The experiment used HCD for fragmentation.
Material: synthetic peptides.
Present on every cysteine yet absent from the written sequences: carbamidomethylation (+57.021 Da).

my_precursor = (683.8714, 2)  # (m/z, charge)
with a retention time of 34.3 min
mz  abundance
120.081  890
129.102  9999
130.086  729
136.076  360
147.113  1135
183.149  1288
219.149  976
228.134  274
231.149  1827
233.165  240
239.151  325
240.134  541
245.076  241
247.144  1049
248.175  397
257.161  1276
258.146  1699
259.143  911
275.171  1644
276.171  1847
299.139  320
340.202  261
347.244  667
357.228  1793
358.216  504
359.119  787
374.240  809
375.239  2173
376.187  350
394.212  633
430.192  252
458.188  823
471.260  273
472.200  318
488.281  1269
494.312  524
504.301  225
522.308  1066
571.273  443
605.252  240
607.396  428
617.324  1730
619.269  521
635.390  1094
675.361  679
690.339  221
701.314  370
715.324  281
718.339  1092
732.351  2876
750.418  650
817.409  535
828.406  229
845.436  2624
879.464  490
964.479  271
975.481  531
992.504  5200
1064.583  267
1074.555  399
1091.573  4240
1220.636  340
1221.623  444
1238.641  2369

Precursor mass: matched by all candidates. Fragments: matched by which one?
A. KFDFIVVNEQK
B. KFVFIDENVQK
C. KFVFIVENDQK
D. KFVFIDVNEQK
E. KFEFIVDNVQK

The answer is B, KFVFIDENVQK.

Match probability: 0.99
Labelled peaks: 120.081 (Imm-F), 129.102 (y(1)-H2O), 130.086 (y(1)-NH3), 147.113 (y(1)), 219.149 (FV-CO internal), 228.134 (VQ internal), 245.076 (DE internal), 247.144 (FV internal), 248.175 (a(2)), 257.161 (y(2)-H2O), 258.146 (y(2)-NH3), 259.143 (b(2)-NH3), 275.171 (y(2)), 276.171 (b(2)), 347.244 (a(3)), 357.228 (b(3)-H2O), 358.216 (b(3)-NH3), 359.119 (DEN internal), 374.240 (y(3)), 375.239 (b(3)), 376.187 (FID internal), 394.212 (FVF internal), 458.188 (DENV internal), 471.260 (y(4)-NH3), 472.200 (IDEN internal), 488.281 (y(4)), 494.312 (a(4)), 504.301 (b(4)-H2O), 522.308 (b(4)), 607.396 (a(5)), 617.324 (y(5)), 635.390 (b(5)), 675.361 (prec-NH3 2+), 715.324 (y(6)-NH3), 732.351 (y(6)), 750.418 (b(6)), 828.406 (y(7)-NH3), 845.436 (y(7)), 879.464 (b(7)), 992.504 (y(8)), 1074.555 (b(9)-H2O), 1091.573 (y(9)), 1220.636 (b(10)), 1221.623 (y(10)-NH3), 1238.641 (y(10))